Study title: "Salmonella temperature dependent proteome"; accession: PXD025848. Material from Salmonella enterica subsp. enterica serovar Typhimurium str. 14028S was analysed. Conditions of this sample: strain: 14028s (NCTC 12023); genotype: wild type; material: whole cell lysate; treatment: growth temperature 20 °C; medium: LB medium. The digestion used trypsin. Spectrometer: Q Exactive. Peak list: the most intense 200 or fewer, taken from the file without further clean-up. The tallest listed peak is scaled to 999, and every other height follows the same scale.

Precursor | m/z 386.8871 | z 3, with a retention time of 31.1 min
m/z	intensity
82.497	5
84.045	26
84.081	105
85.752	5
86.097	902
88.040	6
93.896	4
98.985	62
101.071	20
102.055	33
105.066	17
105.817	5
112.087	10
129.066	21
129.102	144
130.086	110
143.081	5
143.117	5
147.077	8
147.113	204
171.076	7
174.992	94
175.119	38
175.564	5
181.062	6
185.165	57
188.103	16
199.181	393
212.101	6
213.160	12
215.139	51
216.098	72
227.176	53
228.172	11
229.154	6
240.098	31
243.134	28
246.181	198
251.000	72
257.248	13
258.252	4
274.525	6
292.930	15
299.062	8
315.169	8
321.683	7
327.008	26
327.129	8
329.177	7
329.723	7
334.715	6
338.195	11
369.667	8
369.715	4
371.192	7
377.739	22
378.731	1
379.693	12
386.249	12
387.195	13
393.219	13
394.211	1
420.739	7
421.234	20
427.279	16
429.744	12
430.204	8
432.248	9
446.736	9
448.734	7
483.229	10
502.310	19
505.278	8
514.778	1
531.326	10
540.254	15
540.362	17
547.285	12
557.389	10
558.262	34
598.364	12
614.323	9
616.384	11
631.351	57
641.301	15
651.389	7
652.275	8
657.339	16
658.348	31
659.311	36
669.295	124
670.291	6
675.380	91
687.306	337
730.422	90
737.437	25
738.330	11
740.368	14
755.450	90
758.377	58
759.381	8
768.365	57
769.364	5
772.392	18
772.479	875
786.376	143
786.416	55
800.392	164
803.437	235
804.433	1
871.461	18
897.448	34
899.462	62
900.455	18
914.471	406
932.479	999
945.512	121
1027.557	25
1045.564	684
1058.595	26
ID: LIEQSRGEVK
How sure: confident, 99%
Other contenders: none found
Modifications: none
Mass error: -0.8 ppm
Matched intensity: 60%
Bonds covered: 7 of 9
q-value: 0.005
What each peak is:
m/z 147.113: y(1)
m/z 246.181: y(2)
m/z 432.248: y(4)
m/z 675.380: y(6)
m/z 338.195: y(6)++
m/z 803.437: y(7)
m/z 932.479: y(8)
m/z 1045.564: y(9)
m/z 227.176: b(2)
m/z 129.102: y(1)-H2O
m/z 130.086: y(1)-NH3
m/z 228.172: y(2)-H2O
m/z 229.154: y(2)-NH3
m/z 658.348: y(6)-NH3
m/z 786.416: y(7)-NH3
m/z 393.219: y(7)-H2O++
m/z 914.471: y(8)-H2O
m/z 1027.557: y(9)-H2O
m/z 514.778: y(9)-NH3++
m/z 199.181: a(2)
m/z 188.103: QS-CO internal
m/z 215.139: IE-CO internal
m/z 216.098: QS internal
m/z 243.134: IE internal
m/z 371.192: IEQ internal
m/z 430.204: SRGE internal
m/z 84.045: Imm-E-H2O
m/z 84.081: Imm-K-NH3
m/z 86.097: Imm-L/I
m/z 101.071: Imm-Q
m/z 102.055: Imm-E
m/z 112.087: Imm-R-NH3
m/z 804.433: y(7) isotope